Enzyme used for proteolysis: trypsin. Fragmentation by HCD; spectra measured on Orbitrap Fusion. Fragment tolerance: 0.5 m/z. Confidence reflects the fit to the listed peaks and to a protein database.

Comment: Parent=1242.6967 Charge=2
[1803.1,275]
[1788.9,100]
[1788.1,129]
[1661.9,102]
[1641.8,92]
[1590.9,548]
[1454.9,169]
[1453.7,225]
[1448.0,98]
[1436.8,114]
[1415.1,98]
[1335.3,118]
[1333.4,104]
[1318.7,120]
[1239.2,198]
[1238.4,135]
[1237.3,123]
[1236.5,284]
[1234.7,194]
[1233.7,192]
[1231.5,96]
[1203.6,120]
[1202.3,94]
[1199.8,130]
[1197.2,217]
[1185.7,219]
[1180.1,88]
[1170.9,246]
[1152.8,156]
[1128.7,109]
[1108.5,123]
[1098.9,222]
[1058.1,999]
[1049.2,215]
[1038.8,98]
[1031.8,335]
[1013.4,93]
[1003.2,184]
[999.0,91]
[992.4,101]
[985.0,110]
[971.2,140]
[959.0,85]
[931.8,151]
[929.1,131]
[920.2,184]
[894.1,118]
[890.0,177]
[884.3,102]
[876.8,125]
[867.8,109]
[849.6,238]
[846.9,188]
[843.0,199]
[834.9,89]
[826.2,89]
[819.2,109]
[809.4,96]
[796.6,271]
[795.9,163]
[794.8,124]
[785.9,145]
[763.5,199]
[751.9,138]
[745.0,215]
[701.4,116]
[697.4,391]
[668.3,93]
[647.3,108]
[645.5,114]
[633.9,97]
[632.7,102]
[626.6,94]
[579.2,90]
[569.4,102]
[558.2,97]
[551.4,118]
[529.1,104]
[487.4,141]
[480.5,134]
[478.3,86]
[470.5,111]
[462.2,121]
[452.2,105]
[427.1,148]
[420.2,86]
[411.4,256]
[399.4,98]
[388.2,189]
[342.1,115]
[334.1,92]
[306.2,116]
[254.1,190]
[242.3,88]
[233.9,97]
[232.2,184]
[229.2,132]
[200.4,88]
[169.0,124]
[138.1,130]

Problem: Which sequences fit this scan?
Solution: AISVPTLVLHGEDDQIVPIVAAAR
Certainty: confident

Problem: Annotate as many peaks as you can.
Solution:
y2-NH3+ 229.2
y4+ 388.2
y5+ 487.4
b6-H2O+ 551.4
b6+ 569.4
y7+ 697.4
b8-H2O+ 763.5
y8+ 796.6
b9-H2O+ 876.8
b10+ 1031.8
y20++ 1058.1
y11+ 1152.8
b12-H2O+ 1199.8
p-H2O++ 1233.7
y14-NH3+ 1436.8
b14+ 1448.0
y14+ 1453.7
y14+ 13C 1454.9
y15+ 1590.9
b17+ 1788.1
b17+ 13C 1788.9
y17+ 1803.1

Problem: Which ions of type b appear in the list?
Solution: b6, b10, b14 and b17.

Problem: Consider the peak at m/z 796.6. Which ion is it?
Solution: It is y8+ at m/z 796.6: the last 8 residues (VPIVAAAR), charge 1+.